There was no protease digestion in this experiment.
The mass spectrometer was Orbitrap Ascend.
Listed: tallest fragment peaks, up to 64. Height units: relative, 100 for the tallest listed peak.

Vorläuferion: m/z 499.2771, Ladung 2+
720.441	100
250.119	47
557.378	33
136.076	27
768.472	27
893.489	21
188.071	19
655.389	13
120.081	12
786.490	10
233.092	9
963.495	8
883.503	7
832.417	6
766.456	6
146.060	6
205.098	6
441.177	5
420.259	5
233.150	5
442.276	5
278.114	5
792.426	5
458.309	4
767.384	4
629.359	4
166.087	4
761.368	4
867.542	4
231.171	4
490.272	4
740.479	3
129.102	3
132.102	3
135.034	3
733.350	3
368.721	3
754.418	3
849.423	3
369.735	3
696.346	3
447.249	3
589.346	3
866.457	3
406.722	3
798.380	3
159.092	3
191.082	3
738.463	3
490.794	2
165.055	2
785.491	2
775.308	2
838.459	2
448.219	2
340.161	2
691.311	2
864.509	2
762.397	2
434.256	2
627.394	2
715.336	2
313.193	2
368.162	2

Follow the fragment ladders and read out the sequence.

Precursor at m/z 499.2771 and 2+, hence neutral mass 996.540 Da.

y series from the C-terminal end, starting value H2O + H+ (19.018):
y1 132.102: +113.084 = L/I
y2 231.171: +99.069 = V
y4 458.309: +227.138 = tentatively A + R, or L/I + N, or Q + V, order unknown
y5 557.378: +99.069 = V
y6 720.441: +163.063 = Y
y7 883.503: +163.062 = Y
From the last y ion up to MH+: 114.04 = N

b series (read from the N-terminus; start 1.007, a proton):
b2 278.114: +277.107 = tentatively N + Y, order unknown
b3 441.177: +163.063 = Y
b5 696.346: +255.169 = tentatively R + V, order unknown
b6 767.384: +71.038 = A
b7 866.457: +99.073 = V
Gap between the last b ion and the whole peptide (MH+, less water): 113.08 = L/I

b 696.346 plus y 458.309 differs from the neutral mass plus two protons by 156.10 = R

For the matched peptide, NYYVRAVL, the calculated mass is 996.539 Da. The ladders do not distinguish L from I.

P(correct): 0.99
Fragment ions:
132.102,y1
231.171,y2
458.309,y4
557.378,y5
720.441,y6
883.503,y7
278.114,b2
441.177,b3
696.346,b5
767.384,b6
866.457,b7
340.161,b5-17(2+)
849.423,b7-17
250.119,a2
838.459,a7
490.272,prec-18(2+)
136.076,imm. Y